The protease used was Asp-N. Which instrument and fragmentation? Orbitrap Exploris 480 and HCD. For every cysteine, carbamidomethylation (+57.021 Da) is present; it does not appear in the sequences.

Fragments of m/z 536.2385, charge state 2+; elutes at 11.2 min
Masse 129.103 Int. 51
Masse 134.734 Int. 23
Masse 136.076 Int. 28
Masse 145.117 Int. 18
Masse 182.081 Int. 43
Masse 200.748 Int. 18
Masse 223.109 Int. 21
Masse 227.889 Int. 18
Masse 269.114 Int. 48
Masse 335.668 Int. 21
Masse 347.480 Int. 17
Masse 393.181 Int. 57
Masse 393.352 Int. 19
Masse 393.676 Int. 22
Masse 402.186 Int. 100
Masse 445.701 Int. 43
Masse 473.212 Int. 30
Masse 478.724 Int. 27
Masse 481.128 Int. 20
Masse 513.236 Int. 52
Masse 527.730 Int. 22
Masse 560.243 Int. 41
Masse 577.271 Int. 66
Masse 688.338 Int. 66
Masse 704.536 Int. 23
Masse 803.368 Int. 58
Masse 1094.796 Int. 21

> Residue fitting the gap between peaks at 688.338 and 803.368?
The match is aspartate (D): gap 115.030, residue mass 115.027.

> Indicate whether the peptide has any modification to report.
None to report.

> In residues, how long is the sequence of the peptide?
Peptide length = 9 residues.

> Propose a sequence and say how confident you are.
DRSNSKDSY [confident]

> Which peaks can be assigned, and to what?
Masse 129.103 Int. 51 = ?
Masse 134.734 Int. 23 = ?
Masse 136.076 Int. 28 = imm Y
Masse 145.117 Int. 18 = ?
Masse 182.081 Int. 43 = y1
Masse 200.748 Int. 18 = ?
Masse 223.109 Int. 21 = ?
Masse 227.889 Int. 18 = ?
Masse 269.114 Int. 48 = y2
Masse 335.668 Int. 21 = b6-H2O++
Masse 347.480 Int. 17 = ?
Masse 393.181 Int. 57 = b7-H2O++
Masse 393.352 Int. 19 = ?
Masse 393.676 Int. 22 = b7-NH3++
Masse 402.186 Int. 100 = b7++
Masse 445.701 Int. 43 = b8++
Masse 473.212 Int. 30 = b4
Masse 478.724 Int. 27 = y8++
Masse 481.128 Int. 20 = ?
Masse 513.236 Int. 52 = ?
Masse 527.730 Int. 22 = p-NH3++
Masse 560.243 Int. 41 = b5
Masse 577.271 Int. 66 = ?
Masse 688.338 Int. 66 = b6
Masse 704.536 Int. 23 = ?
Masse 803.368 Int. 58 = b7
Masse 1094.796 Int. 21 = ?